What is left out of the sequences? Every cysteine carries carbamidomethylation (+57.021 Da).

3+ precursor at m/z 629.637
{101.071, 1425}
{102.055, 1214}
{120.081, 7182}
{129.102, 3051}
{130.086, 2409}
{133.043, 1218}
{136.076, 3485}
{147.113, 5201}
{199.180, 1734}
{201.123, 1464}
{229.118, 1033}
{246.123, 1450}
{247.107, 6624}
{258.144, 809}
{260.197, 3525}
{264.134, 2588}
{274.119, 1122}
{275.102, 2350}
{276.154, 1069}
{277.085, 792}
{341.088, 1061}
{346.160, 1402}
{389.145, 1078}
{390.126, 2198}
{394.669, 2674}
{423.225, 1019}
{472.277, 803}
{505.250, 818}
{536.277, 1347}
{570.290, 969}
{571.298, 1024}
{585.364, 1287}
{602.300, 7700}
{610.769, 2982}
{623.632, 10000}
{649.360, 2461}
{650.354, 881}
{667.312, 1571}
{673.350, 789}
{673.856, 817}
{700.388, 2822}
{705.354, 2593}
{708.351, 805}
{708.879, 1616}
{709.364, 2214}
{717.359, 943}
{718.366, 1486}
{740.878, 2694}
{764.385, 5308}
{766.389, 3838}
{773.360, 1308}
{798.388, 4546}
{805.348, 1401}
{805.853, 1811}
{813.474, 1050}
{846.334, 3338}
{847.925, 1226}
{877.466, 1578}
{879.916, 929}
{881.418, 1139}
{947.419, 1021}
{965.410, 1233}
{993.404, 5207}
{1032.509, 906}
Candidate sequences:
- QYDAGRDGFIDLM[Oxidation]ELK, probability 0.99
Mods: oxidation on M13
Elemental formula: C82H127N21O28S
Calculated monoisotopic mass: 1885.8880 Da
Protein: EF-hand domain-containing protein D2 (EFHD2, Q96C19)
Location: 103-118
Species: Homo sapiens
Precursor neutral mass: 1885.889 Da
Order not fixed by the main ion series: G5-R6, D7-F9, M13-E14
Peak identities:
mz,ion
623.63,parent-H2O+++
120.08,imm. F
764.39,y6
993.40,b9-NH3
147.11,y1
798.39,y14++
766.39,y14-CH4SO++
260.20,y2
136.08,imm. Y
846.33,b8-NH3
129.10,y1-H2O
610.77,b11-H2O++
700.39,y6-CH4SO
740.88,y13++
394.67,b7-H2O++
705.35,y12++
264.13,a2
649.36,y5
130.09,y1-NH3
275.10,b2-NH3
390.13,b3-NH3
805.85,b14-NH3++
708.88,y13-CH4SO++
877.47,y7
667.31,b12-H2O++
201.12,internal ID-CO
101.07,a1
346.16,b6++
805.35,b14-H2O++
536.28,y4
585.36,y5-CH4SO
847.93,y15-CH4SO++
102.06,imm. E
274.12,b2-H2O
389.15,b3-H2O
813.47,y7-CH4SO
229.12,internal ID
879.92,y15++
472.28,y4-CH4SO
277.09,internal M[Oxidation]E

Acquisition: This sample is of Homo sapiens origin. Sample conditions: material: colorectal tissue, microdissected cells (FFPE); clinical group: normal mucosa. Digestion of the proteins employed trypsin. Peptide fragmentation: HCD.